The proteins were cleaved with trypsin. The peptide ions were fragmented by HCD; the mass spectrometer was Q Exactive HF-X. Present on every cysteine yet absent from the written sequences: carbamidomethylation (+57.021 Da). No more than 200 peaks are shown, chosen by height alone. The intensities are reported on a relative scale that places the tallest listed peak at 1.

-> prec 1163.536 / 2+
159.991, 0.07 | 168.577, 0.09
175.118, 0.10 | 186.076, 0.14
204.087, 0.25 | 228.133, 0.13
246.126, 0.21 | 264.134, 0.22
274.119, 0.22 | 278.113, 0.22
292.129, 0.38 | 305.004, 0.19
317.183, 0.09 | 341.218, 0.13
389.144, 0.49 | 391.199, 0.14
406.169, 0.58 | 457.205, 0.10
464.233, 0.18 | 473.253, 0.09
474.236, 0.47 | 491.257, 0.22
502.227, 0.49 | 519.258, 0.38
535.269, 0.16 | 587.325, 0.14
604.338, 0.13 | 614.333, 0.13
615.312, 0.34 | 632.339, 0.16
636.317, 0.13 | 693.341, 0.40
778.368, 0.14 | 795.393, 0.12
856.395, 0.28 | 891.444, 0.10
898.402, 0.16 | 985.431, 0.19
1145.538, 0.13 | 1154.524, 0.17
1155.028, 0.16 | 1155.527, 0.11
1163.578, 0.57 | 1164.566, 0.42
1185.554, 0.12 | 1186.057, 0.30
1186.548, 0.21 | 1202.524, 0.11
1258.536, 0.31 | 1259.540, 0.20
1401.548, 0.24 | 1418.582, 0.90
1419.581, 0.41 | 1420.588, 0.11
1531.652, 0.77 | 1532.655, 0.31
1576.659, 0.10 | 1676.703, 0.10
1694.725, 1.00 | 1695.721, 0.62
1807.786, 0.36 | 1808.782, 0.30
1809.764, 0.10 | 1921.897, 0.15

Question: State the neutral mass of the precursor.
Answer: 2325.057 Da, found by subtracting 1.00728 from the m/z and multiplying the difference by 2.

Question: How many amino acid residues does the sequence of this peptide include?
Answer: Length: 20 residues.

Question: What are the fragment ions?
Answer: NI internal at 228.133; a2+ at 264.134; b2-H2O+ at 274.119; YN internal at 278.113; b2+ at 292.129; NIL internal at 341.218; b3-NH3+ at 389.144; YNI internal at 391.199; b3+ at 406.169; y4+ at 464.233; a4+ at 491.257; b4-NH3+ at 502.227; b4+ at 519.258; y5+ at 535.269; a5+ at 604.338; b5-H2O+ at 614.333; b5-NH3+ at 615.312; b5+ at 632.339; y6+ at 636.317; y7+ at 693.341; b6-NH3+ at 778.368; b6+ at 795.393; y8+ at 856.395; b7-NH3+ at 891.444; y9+ at 985.431; p-H2O++ at 1154.524; p-H2O++ iso1 at 1155.028; p-H2O++ iso2 at 1155.527; y12+ at 1258.536; y12+ iso1 at 1259.540; y13-NH3+ at 1401.548; y13+ at 1418.582; y13+ iso1 at 1419.581; y13+ iso2 at 1420.588; y14+ at 1531.652; y14+ iso1 at 1532.655; y15-H2O+ at 1676.703; y15+ at 1694.725; y15+ iso1 at 1695.721; y16+ at 1807.786; y16+ iso1 at 1808.782

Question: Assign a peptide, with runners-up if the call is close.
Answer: QYNILYICGTDEYGTASETK
Chance of being right: 99%
Other possibilities: n/a

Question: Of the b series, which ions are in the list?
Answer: b2, b3, b4, b5 and b6.